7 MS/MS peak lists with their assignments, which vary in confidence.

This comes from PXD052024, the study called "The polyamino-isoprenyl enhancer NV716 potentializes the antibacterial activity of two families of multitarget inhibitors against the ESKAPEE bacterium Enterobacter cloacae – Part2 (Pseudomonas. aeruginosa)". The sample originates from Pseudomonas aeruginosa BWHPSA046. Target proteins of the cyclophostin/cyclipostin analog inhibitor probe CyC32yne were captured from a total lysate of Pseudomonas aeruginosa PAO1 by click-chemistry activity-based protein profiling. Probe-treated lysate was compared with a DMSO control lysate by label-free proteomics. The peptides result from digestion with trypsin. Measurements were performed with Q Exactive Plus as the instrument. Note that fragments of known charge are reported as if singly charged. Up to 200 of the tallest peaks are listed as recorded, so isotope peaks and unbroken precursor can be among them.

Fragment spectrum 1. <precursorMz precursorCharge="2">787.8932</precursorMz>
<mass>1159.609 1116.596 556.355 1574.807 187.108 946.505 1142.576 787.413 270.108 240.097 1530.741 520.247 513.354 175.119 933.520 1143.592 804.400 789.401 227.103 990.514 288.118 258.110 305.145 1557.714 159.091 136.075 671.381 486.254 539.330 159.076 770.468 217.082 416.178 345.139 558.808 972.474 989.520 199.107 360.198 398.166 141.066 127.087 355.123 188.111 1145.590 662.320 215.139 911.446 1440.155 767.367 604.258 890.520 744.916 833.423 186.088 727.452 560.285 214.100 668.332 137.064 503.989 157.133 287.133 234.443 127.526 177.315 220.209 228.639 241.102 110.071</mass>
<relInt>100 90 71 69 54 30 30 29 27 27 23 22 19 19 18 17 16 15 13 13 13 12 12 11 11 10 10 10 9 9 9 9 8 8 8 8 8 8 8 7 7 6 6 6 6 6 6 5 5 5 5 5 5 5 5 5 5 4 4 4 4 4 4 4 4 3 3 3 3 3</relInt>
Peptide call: ASEQPEYVDPK[Carbamyl]LR (90%)
Formula: C68H107N19O24 | Theoretical neutral mass: 1573.7736 Da | Protein's organism: Pseudomonas aeruginosa | Residues the ladder does not order: A1-S2, P5-E6, Y7-V8, P10-L12
Assignments: y1 = 175.119, y4 = 556.355, y5 = 671.381, y7 = 933.520, y9 = 1159.609, b2 = 159.076, b3 = 288.118, b4 = 416.178, y4-NH3 = 539.330, y9-NH3 = 1142.576, b2-H2O = 141.066, b3-H2O = 270.108, b4-H2O = 398.166, internal SEQ = 345.139, internal PEYVD = 604.258, Imm-Y = 136.075

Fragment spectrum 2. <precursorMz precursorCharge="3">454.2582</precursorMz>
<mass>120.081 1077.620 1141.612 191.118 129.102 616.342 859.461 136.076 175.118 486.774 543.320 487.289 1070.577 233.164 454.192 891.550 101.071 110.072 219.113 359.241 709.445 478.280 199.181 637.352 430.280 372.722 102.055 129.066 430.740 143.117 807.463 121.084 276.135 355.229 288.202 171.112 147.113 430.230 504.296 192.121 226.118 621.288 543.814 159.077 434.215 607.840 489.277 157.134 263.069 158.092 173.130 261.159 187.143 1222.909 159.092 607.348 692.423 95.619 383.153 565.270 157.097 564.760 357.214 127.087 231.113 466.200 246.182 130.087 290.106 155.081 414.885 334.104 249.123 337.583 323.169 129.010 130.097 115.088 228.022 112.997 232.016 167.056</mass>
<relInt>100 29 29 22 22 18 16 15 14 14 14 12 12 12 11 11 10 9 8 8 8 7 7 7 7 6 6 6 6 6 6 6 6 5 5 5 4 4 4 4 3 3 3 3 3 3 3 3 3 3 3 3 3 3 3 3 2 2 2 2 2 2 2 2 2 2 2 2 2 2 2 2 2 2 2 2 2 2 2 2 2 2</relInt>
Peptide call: GAFLIDKE[Carbamidomethyl]GVVR (75%)
Assignments: y1 = 175.118, y4 = 430.280, y5 = 616.342, y6++ = 372.722, y7 = 859.461, y7++ = 430.230, y8++ = 486.774, y9++ = 543.320, b2 = 129.066, b3 = 276.135, y1-NH3 = 158.092, y10-H2O++ = 607.840, a2 = 101.071, internal IDK = 357.214, Imm-F = 120.081, Imm-F isotope = 121.084

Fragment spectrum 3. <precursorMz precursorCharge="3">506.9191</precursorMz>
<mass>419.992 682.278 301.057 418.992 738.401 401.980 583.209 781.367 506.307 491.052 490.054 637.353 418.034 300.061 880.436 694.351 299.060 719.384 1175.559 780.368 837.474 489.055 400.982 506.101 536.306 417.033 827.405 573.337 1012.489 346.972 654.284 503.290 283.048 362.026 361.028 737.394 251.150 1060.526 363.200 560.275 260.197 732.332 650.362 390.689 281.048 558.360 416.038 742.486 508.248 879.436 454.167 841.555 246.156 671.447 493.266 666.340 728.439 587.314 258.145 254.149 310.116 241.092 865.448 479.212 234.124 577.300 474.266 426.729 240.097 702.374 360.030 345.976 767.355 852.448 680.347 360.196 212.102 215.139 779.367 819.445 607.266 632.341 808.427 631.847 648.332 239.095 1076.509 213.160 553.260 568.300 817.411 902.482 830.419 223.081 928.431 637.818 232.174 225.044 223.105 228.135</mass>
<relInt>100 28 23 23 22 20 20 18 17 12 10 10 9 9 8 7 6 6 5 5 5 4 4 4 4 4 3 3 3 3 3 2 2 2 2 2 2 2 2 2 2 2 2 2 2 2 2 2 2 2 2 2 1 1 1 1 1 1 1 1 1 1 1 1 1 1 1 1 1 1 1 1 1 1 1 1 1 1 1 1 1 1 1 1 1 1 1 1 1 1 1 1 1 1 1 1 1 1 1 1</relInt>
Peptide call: [Carbamidomethyl]-HDSGEVVTTFELK (30%); H[Carbamidomethyl]DSGEVVTTFELK (30%); HD[Carbamidomethyl]SGEVVTTFELK (15%)
Assignments for the leading candidate: y2 = 260.197, y4 = 536.306, y5 = 637.353, y6 = 738.401, y7 = 837.474, b2 = 310.116, b4 = 454.167, b5 = 583.209, b6 = 682.278, a6 = 654.284, internal TTFE = 479.212

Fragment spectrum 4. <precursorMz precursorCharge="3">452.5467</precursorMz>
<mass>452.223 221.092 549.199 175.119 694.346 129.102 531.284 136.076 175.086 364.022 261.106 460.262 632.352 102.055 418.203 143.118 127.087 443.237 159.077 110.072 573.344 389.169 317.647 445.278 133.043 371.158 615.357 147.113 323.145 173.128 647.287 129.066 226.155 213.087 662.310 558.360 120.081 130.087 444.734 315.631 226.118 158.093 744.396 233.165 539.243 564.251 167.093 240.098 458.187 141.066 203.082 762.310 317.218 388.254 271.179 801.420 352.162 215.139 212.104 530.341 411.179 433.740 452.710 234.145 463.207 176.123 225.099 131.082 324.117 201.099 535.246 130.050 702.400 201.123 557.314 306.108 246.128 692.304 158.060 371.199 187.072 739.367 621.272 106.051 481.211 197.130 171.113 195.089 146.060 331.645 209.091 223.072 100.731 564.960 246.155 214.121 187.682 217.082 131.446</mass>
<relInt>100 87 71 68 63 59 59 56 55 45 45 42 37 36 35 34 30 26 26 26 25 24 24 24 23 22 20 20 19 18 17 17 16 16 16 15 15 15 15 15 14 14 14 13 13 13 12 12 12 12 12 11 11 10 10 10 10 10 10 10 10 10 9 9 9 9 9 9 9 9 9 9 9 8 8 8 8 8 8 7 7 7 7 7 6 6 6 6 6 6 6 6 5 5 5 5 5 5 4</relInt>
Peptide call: HGH[Carbamidomethyl]C[Carbamidomethyl]LYLNER (45%); H[Carbamidomethyl]GHC[Carbamidomethyl]LYLNER (20%); [Carbamidomethyl]-HGHC[Carbamidomethyl]LYLNER (5%)
Assignments for the leading candidate: y1 = 175.119, y3 = 418.203, y4 = 531.284, y5 = 694.346, b2 = 195.089, b3 = 389.169, b4 = 549.199, b5++ = 331.645, y1-NH3 = 158.093, b3-H2O = 371.158, a2 = 167.093, Imm-E = 102.055, Imm-H = 110.072, Imm-C(cam) = 133.043, Imm-Y = 136.076, y1 isotope = 176.123

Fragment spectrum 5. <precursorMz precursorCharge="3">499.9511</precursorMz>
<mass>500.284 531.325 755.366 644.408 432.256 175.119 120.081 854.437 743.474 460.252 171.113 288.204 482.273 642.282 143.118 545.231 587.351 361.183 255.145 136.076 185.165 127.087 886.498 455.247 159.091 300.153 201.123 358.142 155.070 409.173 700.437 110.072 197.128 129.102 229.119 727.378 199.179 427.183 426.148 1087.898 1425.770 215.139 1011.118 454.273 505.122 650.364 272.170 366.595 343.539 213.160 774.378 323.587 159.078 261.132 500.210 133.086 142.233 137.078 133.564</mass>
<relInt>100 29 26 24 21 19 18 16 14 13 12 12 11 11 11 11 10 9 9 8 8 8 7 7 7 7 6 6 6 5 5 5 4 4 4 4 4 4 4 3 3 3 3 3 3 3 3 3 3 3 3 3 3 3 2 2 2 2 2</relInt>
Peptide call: [Carbamyl]-TREDPIVIVSAVR (75%)
Assignments: y1 = 175.119, y4 = 432.256, y5 = 531.325, y6 = 644.408, y7 = 743.474, b4 = 545.231, b5 = 642.282, b6 = 755.366, b7 = 854.437

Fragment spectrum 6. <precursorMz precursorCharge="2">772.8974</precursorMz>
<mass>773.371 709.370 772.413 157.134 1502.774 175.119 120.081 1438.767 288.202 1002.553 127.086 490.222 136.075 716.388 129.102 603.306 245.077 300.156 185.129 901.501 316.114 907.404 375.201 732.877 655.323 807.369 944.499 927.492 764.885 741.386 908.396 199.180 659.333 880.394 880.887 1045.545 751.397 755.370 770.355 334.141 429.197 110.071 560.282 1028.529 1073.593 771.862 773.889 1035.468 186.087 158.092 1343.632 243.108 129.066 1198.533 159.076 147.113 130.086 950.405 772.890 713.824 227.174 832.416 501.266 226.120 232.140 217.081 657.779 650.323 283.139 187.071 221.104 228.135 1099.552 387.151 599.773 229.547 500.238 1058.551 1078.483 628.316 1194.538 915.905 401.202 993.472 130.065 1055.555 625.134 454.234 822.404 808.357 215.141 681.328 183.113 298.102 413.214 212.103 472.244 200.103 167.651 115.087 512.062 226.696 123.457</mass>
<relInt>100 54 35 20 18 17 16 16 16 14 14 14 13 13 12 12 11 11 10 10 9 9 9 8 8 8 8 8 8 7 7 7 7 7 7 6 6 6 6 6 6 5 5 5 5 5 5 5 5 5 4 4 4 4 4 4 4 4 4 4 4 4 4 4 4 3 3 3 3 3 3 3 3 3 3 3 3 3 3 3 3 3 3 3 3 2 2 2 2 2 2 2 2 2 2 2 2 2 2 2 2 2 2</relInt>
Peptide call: ALDEATGK[Carbamyl]LLDNNK (90%)
Formula: C64H109N19O25 | Theoretical neutral mass: 1543.7842 Da | Residues the ladder does not order: A1-L2, G7-K8
Assignments: y1 = 147.113, y3 = 375.201, y4 = 490.222, y5 = 603.306, y6 = 716.388, y8 = 944.499, y9 = 1045.545, b2 = 185.129, b3 = 300.156, b4 = 429.197, b5 = 500.238, b10 = 1055.555, y1-H2O = 129.102, y1-NH3 = 130.086, y8-NH3 = 927.492, y9-NH3 = 1028.529, y10-NH3 = 1099.552, y12-NH3 = 1343.632, a2 = 157.134, a4 = 401.202, internal DEA-H2O = 298.102, internal DEA = 316.114

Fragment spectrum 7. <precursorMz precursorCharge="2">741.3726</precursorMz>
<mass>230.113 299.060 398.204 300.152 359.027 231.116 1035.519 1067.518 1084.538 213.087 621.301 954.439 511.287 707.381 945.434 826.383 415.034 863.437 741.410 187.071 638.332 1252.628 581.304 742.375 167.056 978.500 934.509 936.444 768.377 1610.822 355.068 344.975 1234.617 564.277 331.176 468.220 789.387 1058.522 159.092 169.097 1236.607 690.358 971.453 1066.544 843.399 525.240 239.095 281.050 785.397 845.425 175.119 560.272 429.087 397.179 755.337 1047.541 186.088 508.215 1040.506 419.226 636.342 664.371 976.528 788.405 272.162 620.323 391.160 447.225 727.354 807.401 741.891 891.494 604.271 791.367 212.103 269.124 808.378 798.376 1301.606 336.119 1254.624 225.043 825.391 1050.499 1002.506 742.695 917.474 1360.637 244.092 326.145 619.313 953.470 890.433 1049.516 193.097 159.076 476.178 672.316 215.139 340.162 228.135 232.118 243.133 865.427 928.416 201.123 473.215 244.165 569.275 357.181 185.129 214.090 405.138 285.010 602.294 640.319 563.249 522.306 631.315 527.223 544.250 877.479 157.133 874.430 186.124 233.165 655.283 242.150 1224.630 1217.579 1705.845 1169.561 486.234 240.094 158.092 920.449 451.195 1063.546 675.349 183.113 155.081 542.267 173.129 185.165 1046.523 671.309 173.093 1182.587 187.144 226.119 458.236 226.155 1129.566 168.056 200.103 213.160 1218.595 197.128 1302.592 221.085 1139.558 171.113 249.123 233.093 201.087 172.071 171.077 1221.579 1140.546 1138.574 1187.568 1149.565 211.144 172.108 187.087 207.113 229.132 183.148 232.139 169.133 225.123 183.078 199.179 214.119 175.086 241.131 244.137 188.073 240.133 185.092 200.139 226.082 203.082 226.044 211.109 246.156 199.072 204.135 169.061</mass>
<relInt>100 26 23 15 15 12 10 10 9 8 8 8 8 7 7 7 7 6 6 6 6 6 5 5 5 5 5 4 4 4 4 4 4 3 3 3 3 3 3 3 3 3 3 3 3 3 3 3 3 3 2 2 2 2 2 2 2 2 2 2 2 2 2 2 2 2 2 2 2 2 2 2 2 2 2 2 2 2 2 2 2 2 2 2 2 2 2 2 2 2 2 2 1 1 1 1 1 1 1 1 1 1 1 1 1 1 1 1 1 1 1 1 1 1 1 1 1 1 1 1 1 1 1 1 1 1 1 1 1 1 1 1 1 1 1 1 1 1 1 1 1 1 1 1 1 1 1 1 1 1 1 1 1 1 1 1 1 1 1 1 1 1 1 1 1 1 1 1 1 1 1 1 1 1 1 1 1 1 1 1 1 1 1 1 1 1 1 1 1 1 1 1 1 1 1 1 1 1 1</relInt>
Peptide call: GELFGPGNAQLPAPN (99%)
Formula: C66H100N18O21 | Theoretical neutral mass: 1480.7310 Da | Protein's organism: Pseudomonas aeruginosa | Termini: one end was not made by the enzyme | Residues the ladder does not order: G1-E2, P6-A9, P12-A13, P14-N15
Assignments: y2 = 230.113, y4 = 398.204, y5 = 511.287, y10 = 978.500, y11 = 1035.519, y12 = 1182.587, b2 = 187.071, b3 = 300.152, b4 = 447.225, b9 = 843.399, b10 = 971.453, b11 = 1084.538, b13 = 1252.628, y2-H2O = 212.103, y2-NH3 = 213.087, y8-NH3 = 807.401, b5-H2O = 486.234, b8-NH3 = 755.337, b9-H2O = 825.391, b10-NH3 = 954.439, b11-NH3 = 1067.518, b13-H2O = 1234.617, a2 = 159.076, a3 = 272.162, a4 = 419.226, a13 = 1224.630, internal GP = 155.081, internal NA-CO = 158.092, internal PA = 169.097, internal GN = 172.071, internal AQ-CO = 172.108, internal LP-CO = 183.148, internal NA = 186.088, internal AQ = 200.103, internal LP = 211.144, internal EL-CO = 215.139, internal EL-H2O = 225.123, internal QL = 242.150, internal EL = 243.133, internal PGN = 269.124, internal GPGN = 326.145, internal PGNA = 340.162, internal PGNAQ = 468.220, internal PGNAQL = 581.304, b2 isotope = 188.073, y2-NH3 isotope = 214.090, y2 isotope = 231.116, y2 2nd isotope = 232.118, internal EL isotope = 244.137